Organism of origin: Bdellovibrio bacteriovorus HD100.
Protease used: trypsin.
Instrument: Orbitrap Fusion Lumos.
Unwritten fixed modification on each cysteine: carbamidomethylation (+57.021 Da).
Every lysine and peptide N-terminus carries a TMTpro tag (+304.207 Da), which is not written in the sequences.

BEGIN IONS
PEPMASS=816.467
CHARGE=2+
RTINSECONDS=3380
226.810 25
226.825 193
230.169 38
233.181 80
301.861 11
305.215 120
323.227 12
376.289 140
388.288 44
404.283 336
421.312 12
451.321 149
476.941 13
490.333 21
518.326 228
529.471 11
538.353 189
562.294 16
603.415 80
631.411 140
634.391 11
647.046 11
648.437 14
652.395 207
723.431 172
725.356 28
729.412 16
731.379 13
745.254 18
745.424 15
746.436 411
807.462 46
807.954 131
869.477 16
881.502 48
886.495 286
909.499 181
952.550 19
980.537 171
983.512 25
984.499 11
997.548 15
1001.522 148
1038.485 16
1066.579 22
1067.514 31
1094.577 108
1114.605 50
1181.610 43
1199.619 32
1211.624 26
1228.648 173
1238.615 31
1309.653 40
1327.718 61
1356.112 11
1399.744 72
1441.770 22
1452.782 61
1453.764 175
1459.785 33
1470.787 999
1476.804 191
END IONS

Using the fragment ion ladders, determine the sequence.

The precursor m/z of 816.467 at charge 2+ translates to a neutral mass of 1630.919 Da.

Beginning at water plus a proton (19.018), read the y ions from the C-terminus:
y1 451.321: +432.303 = K(+304.21)
y2 538.353: +87.032 = S
y3 652.395: +114.042 = N
y4 723.431: +71.036 = A
y5 886.495: +163.064 = Y
y6 1001.522: +115.027 = D
y7 1114.605: +113.083 = L/I
y8 1228.648: +114.043 = N
How far from the last y ion to MH+? 403.28 = V with the terminal +304.21

b series (read from the N-terminus; start 1.007, a proton):
b1 404.283: +403.276 = V with the terminal +304.21
b2 518.326: +114.043 = N
b3 631.411: +113.085 = L/I
b4 746.436: +115.025 = D
b5 909.499: +163.063 = Y
b6 980.537: +71.038 = A
b7 1094.577: +114.040 = N
b8 1181.610: +87.033 = S
Last b ion to whole peptide (MH+, less water): 432.31 = K(+304.21)

The peptide assignment is VNIDYANSK, for which the calculated mass is 1630.918 Da. The mass differences alone cannot distinguish L from I.

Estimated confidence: confident
Labelled peaks:
451.321,y1
538.353,y2
652.395,y3
723.431,y4
886.495,y5
1001.522,y6
1114.605,y7
1228.648,y8
404.283,b1
518.326,b2
631.411,b3
746.436,b4
909.499,b5
980.537,b6
1094.577,b7
1181.610,b8
983.512,y6-H2O
984.499,y6-NH3
1211.624,y8-NH3
729.412,b4-NH3
376.289,a1
490.333,a2
603.415,a3
881.502,a5
1066.579,a7
807.462,prec-H2O 2+
807.954,prec-NH3 2+
305.215,tag ion